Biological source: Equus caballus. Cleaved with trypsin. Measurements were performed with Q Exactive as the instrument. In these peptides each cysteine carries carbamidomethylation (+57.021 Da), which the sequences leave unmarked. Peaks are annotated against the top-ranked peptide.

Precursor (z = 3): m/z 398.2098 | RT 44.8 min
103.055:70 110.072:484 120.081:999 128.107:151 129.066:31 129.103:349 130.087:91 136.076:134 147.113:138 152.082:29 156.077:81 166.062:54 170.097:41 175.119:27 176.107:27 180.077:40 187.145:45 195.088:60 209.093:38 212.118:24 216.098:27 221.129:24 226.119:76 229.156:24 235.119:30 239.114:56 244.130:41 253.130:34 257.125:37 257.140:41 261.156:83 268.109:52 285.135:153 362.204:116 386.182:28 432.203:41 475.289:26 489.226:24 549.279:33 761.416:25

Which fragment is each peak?
147.11 = y1, 261.16 = y2, 362.20 = y3, 475.29 = y4, 761.42 = y7, 432.20 = b3, 489.23 = b4, 129.10 = y1-H2O, 130.09 = y1-NH3, 244.13 = y2-NH3, 195.09 = internal HG, 216.10 = internal TN, 257.14 = internal FH-CO, 285.14 = internal FH, 110.07 = Imm-H, 120.08 = Imm-F

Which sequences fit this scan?
FFHGQTLTNK
Confidence: fairly confident
Alternatives: FHFGQTLTNK [doubtful]

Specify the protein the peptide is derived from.
Ceruloplasmin (CP, F6PQ46), residues 297 to 306.

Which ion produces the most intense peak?
The ion observed at m/z 120.081 is Imm-F. It represents the immonium ion of phenylalanine.

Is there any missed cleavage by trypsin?
It has none.